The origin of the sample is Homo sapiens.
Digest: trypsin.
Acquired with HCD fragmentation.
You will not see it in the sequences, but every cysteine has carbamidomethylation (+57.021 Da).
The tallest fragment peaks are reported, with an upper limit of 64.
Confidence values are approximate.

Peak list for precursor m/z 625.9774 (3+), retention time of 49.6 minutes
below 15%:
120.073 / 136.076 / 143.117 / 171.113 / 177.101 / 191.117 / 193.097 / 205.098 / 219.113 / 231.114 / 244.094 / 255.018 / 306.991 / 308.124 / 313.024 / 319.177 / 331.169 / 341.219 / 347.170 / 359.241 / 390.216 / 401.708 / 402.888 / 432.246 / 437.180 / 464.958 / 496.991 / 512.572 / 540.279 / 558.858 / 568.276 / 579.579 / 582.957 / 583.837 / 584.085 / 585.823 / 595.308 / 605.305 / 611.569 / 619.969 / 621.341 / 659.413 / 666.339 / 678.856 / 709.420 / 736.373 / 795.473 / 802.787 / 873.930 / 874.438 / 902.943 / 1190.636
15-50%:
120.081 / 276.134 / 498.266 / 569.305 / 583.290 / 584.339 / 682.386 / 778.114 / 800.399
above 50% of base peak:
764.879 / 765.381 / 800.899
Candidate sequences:
* AGFAGDDAPQ(+0.98)AVFPSIVGR - uncertain
Ion assignments:
m/z 120.081: imm(F)
m/z 244.094: internal-AGD
m/z 276.134: b3
m/z 319.177: a4
m/z 347.170: b4
m/z 583.290: y17^3
m/z 619.969: parent-18^3
m/z 765.381: y15^2
m/z 800.899: y16^2
m/z 874.438: y17^2
m/z 902.943: y18^2